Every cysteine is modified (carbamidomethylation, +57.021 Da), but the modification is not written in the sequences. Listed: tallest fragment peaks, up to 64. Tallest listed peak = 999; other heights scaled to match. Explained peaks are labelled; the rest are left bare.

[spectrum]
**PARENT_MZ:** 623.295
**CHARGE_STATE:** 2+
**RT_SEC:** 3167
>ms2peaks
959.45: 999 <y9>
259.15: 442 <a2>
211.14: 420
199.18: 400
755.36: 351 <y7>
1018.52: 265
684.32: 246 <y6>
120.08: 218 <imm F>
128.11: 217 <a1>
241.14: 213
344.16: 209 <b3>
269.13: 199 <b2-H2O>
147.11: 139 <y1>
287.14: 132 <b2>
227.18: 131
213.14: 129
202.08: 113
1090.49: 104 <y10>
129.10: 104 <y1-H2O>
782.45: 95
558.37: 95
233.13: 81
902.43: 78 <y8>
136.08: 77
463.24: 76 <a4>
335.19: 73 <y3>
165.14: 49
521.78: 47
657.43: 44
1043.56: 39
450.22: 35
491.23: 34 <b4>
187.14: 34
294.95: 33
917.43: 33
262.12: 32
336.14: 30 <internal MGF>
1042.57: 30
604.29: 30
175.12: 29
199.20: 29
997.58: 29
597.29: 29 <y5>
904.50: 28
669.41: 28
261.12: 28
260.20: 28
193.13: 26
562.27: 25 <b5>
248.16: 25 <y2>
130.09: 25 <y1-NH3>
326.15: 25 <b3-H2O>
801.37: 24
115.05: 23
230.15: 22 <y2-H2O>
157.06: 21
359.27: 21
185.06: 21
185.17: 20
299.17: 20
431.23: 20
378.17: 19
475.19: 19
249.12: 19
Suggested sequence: [Acetyl]-LMGFASFDSTK, 0.99
PTMs: acetylation on the N-terminus; Elemental formula: C56H84N12O18S; Share of listed intensity explained: 57%; Protein match: U4/U6.U5 small nuclear ribonucleoprotein 27 kDa protein (SNRNP27, Q8WVK2); Observed mass: 1244.575 Da; Order not fixed by the main ion series: F7-D8

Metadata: The specimen is from Homo sapiens. Proteolytic enzyme: trypsin. Fragmented using HCD.